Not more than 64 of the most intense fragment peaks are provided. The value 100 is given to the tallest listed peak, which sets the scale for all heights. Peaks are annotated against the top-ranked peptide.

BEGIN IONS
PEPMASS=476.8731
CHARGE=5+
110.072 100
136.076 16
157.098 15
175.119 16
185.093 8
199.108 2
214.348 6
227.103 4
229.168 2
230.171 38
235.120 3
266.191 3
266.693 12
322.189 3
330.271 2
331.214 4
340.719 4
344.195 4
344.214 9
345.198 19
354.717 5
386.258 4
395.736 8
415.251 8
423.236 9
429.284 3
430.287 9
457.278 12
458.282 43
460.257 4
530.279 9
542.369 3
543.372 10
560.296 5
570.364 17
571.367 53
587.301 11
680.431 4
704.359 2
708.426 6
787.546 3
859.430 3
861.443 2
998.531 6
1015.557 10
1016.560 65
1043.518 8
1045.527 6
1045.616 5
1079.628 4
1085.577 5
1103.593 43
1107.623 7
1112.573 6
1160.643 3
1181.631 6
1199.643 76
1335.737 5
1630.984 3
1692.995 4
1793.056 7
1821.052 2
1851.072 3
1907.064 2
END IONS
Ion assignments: [(110.072, "immonium H"), (136.076, "immonium Y"), (175.119, "y1"), (230.171, "whole tag"), (322.189, "y2"), (344.214, "b1"), (415.251, "b2"), (423.236, "y3"), (530.279, "b3"), (560.296, "y4"), (587.301, "b4"), (1045.616, "y6"), (1079.628, "a6"), (1107.623, "b6"), (1160.643, "y7"), (1335.737, "b8"), (1630.984, "y9"), (1692.995, "b9"), (1793.056, "a10"), (1821.052, "b10"), (1851.072, "y11")]
Top candidate: [TMT6plex]-NADGYK[TMT6plex]LDK[TMT6plex]QHTFR
Est. probability: 99%
Calculated monoisotopic mass: 2379.3268 Da
Precursor error: +1.0 ppm
Cleavages seen: 13 of 13
Protein: Eukaryotic translation initiation factor 3 subunit B (EIF3B, P55884)
Location: 249-262
Residues whose order the peaks leave open: none

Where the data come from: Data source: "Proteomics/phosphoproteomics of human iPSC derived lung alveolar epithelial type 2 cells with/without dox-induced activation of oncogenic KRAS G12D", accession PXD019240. The sample was prepared from Homo sapiens. Sample conditions: strain: iPSC line with NKX2-1 GFP and SFTPC tdTomato reporters; material: iPSC-derived alveolar epithelial type 2 cells; genotype: doxycycline-inducible KRAS G12D in AAVS1; extract: whole proteome; tmt mix: doxycycline vs vehicle. Protein cleavage by trypsin. Mass spectrometer used: Q Exactive HF-X. Fragment peaks have been charge-reduced to 1+ wherever their charge could be determined.